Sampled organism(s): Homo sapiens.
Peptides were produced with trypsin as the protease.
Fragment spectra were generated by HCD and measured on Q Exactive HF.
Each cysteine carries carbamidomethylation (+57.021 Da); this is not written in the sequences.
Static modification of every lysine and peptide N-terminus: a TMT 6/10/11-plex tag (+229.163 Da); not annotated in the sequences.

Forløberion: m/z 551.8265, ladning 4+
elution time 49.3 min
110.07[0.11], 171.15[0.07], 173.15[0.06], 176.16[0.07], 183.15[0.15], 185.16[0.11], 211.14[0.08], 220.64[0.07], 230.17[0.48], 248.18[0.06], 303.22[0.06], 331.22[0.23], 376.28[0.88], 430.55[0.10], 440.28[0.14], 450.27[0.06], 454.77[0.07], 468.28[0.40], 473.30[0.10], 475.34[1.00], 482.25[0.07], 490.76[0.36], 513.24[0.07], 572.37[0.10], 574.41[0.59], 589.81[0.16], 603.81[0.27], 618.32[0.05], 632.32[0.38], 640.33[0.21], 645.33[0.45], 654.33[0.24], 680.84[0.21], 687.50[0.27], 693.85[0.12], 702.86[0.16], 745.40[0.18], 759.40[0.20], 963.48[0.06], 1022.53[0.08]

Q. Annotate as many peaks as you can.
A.
376.28,y1
475.34,y2
574.41,y3
687.50,y4
331.22,b1
468.28,b2
490.76,b7^2
603.81,b9^2
654.33,b10^2
702.86,b11^2
759.40,b12^2
450.27,b2-H2O
963.48,b7-NH3
482.25,b7-NH3^2
645.33,b10-H2O^2
693.85,b11-H2O^2
303.22,a1
440.28,a2
183.15,internal-PI-CO
211.14,internal-PI
513.24,internal-PSGRD
110.07,H immonium
230.17,intact tag

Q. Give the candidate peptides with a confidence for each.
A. {"THPSGRDPETPIIVVK": "99%"}